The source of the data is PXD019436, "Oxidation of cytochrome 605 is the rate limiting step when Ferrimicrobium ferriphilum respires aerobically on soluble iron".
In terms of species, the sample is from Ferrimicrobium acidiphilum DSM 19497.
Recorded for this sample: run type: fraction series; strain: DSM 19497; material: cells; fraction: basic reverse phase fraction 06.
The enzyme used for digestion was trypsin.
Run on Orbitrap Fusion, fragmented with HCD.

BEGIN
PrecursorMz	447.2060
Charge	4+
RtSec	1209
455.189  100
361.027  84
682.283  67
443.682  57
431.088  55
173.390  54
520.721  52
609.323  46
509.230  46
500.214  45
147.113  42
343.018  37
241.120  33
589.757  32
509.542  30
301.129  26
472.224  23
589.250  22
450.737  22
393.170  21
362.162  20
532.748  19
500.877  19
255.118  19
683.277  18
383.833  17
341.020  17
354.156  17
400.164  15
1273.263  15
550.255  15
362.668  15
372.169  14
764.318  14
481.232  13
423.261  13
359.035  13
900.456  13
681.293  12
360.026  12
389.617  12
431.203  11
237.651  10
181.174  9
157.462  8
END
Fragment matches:
| m/z | ion |
|---|---|
| 147.113 | y1 |
| 255.118 | b4 2+ |
| 301.129 | b2 |
| 354.156 | b3-H2O |
| 362.162 | b6 2+ |
| 372.169 | b3 |
| 393.170 | b10 3+ |
| 423.261 | y3 |
| 443.682 | b7 2+ |
| 450.737 | y8 2+ |
| 455.189 | b12 3+ |
| 472.224 | y12 3+ |
| 481.232 | a4 |
| 509.230 | b4 |
| 509.542 | b13 3+ |
| 520.721 | b9 2+ |
| 550.255 | y14 3+ |
| 589.250 | b10 2+ |
| 589.757 | y10 2+ |
| 609.323 | y5 |
| 682.283 | b12 2+ |
| 900.456 | y8 |
Best candidate: HYAHVDM[+31.9898]PGHADYIK (0.90)
Formula: C79H112N22O24S; Monoisotopic mass: 1784.7941 Da; Precursor error: +0.5 ppm; Cleavages seen: 12 of 14; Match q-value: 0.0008; Protein match: Elongation factor Tu (tuf, A0A0D8FWX0); Protein positions: 77-91; Protein's organism: Ferrimicrobium acidiphilum